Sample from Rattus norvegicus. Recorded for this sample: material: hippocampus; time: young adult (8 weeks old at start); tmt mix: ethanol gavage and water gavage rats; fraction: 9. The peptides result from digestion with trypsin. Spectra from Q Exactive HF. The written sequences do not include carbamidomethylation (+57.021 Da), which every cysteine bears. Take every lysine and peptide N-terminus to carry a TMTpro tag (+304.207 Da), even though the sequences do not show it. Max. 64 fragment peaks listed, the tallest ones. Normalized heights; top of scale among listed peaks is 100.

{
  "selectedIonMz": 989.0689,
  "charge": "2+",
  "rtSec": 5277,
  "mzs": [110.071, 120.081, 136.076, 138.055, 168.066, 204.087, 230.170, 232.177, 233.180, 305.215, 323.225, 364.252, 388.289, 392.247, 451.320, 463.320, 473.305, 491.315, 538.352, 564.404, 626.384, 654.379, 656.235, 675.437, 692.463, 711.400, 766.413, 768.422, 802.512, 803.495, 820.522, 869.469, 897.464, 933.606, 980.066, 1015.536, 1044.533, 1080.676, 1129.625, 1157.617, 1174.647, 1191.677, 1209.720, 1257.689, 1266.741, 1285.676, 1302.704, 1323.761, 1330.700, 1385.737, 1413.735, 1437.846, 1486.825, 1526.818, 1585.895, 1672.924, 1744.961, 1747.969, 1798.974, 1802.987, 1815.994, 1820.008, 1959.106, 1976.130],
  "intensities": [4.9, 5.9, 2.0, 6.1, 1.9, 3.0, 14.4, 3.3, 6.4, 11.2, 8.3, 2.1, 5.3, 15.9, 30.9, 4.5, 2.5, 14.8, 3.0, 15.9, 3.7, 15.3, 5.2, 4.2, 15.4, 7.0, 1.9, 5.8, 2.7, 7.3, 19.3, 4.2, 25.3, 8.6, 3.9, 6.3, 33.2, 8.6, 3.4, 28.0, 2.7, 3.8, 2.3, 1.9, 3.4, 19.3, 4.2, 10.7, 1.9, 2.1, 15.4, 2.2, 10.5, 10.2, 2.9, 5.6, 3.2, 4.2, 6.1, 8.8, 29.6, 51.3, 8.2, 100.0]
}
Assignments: 451.320 is y1, 564.404 is y2, 692.463 is y3, 820.522 is y4, 933.606 is y5, 1080.676 is y6, 1209.720 is y7, 1266.741 is y8, 1323.761 is y9, 1486.825 is y10, 1585.895 is y11, 392.247 is b1, 491.315 is b2, 654.379 is b3, 711.400 is b4, 768.422 is b5, 897.464 is b6, 1044.533 is b7, 1157.617 is b8, 1285.676 is b9, 1413.735 is b10, 1526.818 is b11, 675.437 is y3-NH3, 802.512 is y4-H2O, 803.495 is y4-NH3, 473.305 is b2-H2O, 364.252 is a1, 463.320 is a2, 626.384 is a3, 869.469 is a6, 1129.625 is a8, 1257.689 is a9, 1385.737 is a10, 980.066 is parent-H2O^2+, 120.081 is imm. F, 136.076 is imm. Y, 305.215 is cleaved tag
Candidate: SVYGGEFIQQLK
Estimated confidence: high, 99%
Formula: C79[13C]14H147N17[15N]4O25; Intensity explained: 56%; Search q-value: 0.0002; Protein: Regulation of nuclear pre-mRNA domain-containing protein (Rprd1b, B5DEK0); Residues: 115-126; Taxon: Rattus norvegicus; Observed mass: 1976.123 Da